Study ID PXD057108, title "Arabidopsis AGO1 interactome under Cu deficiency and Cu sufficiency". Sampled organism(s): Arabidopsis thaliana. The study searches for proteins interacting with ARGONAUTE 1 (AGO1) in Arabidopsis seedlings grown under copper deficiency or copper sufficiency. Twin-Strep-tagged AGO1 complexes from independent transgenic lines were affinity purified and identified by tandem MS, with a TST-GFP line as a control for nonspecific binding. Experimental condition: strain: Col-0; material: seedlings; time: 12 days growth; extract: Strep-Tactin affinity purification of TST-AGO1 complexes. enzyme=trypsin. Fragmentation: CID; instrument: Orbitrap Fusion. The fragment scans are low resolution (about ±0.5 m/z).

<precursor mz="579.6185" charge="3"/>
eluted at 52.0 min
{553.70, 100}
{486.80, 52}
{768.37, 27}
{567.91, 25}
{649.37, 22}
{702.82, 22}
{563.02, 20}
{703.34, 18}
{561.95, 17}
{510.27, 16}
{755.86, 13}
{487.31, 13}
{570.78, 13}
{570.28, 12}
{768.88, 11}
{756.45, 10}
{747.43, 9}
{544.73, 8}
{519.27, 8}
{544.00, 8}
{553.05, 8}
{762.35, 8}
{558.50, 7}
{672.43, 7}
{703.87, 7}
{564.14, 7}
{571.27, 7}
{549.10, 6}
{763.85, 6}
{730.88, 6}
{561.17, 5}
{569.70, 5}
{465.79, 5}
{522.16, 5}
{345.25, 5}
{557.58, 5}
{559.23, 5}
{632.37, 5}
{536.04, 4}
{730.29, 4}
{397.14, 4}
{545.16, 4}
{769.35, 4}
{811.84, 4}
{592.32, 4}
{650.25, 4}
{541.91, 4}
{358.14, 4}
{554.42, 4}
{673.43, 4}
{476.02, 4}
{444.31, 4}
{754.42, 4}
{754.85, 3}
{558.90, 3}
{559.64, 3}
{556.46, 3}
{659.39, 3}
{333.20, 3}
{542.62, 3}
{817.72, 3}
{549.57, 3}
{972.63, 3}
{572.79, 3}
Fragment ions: y5 = 519.27, y6 = 632.37, y7 = 747.43, y13²⁺ = 702.82, y14²⁺ = 768.37, b3 = 333.20, b5 = 549.10, b10²⁺ = 553.70, b9-H2O²⁺ = 486.80, a6 = 649.37, b10-NH3²⁺ or b10-H2O²⁺ = 544.73
Proposed peptide: NSMSEKLAEDIDSAVK, firm, 99%
Chemical formula: C71H121N19O29S | Theoretical neutral mass: 1735.8298 Da | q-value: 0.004 | Residues whose order the peaks leave open: N1-S2, S4-E5, K6-E9, D12-K16